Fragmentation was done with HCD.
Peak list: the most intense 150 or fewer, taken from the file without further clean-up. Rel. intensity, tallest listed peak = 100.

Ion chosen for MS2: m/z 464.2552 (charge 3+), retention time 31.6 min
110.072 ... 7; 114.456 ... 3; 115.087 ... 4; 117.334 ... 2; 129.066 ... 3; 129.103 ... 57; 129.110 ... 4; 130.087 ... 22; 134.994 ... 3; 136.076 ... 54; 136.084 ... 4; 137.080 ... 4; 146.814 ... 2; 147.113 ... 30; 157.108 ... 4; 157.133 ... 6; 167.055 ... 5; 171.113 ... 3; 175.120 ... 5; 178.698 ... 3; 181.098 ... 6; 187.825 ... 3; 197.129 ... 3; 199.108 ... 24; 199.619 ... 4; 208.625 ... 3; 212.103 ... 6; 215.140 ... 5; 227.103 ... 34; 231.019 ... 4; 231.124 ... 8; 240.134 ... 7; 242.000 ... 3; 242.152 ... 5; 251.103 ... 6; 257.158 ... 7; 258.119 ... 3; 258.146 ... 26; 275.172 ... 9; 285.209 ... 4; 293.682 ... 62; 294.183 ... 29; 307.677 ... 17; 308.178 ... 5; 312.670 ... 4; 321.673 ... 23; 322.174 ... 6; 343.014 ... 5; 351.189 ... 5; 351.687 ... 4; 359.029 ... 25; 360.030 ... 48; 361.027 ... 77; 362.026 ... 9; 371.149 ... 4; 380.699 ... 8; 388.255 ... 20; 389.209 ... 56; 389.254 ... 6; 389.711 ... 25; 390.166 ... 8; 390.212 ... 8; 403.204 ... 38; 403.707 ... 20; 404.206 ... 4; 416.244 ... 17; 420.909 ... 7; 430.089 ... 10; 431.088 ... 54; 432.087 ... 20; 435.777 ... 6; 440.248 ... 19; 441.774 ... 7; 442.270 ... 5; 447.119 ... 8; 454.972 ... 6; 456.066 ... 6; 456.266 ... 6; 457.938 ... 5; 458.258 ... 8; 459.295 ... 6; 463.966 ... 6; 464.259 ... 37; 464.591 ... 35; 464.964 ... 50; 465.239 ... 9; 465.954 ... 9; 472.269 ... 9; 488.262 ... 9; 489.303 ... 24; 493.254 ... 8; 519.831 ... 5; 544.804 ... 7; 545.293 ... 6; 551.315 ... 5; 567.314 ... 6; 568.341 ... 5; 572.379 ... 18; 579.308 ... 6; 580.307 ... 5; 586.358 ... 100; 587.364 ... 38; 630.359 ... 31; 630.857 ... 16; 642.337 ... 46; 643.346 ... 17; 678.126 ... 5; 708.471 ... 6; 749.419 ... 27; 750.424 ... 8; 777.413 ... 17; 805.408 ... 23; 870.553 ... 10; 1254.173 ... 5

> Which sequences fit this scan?
RKMPEYPTLQK
Conf.: high

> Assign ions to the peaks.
{"129.10": "y1-H2O+", "130.09": "y1-NH3+", "136.08": "Y immonium", "137.08": "Y immonium isotope", "147.11": "y1+", "171.11": "PT-CO internal", "181.10": "PT-H2O internal", "197.13": "TL-H2O internal", "199.11": "PT internal", "199.62": "b3-H2O++", "208.63": "b3++", "215.14": "TL internal", "227.10": "PE internal", "242.15": "LQ internal", "258.15": "y2-NH3+", "275.17": "y2+", "285.21": "b2+", "293.68": "y5++", "294.18": "y5++ isotope", "312.67": "b5-H2O++", "321.67": "b5++", "322.17": "b5++ isotope", "388.26": "y3+", "389.25": "y3+ isotope", "390.17": "PEY internal", "403.20": "b6++", "403.71": "b6++ isotope", "404.21": "b6++ 2nd isotope", "416.24": "b3+", "440.25": "PTLQ internal", "458.26": "p-H2O+++", "464.26": "p+++", "464.59": "p+++ isotope", "488.26": "y8++", "489.30": "y4+", "493.25": "b8-H2O++", "568.34": "y5-H2O+", "586.36": "y5+", "587.36": "y5+ isotope", "642.34": "b5+", "643.35": "b5+ isotope", "749.42": "y6+", "750.42": "y6+ isotope", "777.41": "a6+", "805.41": "b6+"}